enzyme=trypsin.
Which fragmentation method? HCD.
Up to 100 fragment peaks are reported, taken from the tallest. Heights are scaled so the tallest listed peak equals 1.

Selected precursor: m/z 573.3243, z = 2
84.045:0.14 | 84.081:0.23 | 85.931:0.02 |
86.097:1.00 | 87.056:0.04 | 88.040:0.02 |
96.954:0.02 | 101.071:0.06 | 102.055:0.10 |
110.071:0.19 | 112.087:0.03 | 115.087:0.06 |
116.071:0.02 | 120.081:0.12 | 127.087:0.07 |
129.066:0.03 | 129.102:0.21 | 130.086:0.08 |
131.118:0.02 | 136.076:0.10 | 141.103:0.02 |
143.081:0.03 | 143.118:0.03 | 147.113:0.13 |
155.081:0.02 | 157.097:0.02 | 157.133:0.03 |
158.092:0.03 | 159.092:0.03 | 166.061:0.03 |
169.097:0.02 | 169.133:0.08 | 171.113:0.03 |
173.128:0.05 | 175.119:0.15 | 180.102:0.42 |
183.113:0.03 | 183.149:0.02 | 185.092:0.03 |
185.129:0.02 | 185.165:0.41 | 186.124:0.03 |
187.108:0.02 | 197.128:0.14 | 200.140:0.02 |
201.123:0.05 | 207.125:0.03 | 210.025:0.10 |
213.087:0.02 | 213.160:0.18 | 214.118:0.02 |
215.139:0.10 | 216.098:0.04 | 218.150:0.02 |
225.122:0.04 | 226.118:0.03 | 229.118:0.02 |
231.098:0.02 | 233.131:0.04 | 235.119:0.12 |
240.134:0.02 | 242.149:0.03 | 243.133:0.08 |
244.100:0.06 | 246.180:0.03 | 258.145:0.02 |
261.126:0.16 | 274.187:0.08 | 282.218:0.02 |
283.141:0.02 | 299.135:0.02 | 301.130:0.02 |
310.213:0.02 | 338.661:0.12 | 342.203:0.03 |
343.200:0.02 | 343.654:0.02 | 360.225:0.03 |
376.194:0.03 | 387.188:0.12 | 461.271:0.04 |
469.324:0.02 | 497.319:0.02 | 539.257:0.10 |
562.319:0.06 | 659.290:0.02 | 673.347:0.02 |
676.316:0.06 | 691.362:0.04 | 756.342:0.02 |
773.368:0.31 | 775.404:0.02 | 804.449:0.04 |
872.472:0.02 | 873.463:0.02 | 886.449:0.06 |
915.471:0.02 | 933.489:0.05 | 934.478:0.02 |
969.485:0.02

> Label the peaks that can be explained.
147.113 [y1 +K], 246.180 [y2 +V], 360.225 [y3 +N], 461.271 [y4 +T], 562.319 [y5 +T], 691.362 [y6 +E], 804.449 [y7 +L], 933.489 [y8 +E], 213.160 [b2 +VL], 342.203 [b3 +E], 129.102 [y1-18], 130.086 [y1-17], 343.200 [y3-17], 673.347 [y6-18], 915.471 [y8-18], 185.165 [a2], 84.045 [imm. E-18], 84.081 [imm. K-17], 86.097 [imm. L/I], 87.056 [imm. N], 102.055 [imm. E]

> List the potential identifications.
VLELETTNVK
P(correct): 99%
Close rivals: none found

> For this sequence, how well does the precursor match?
A theoretical m/z of 573.3243 puts the error at +0.1 ppm.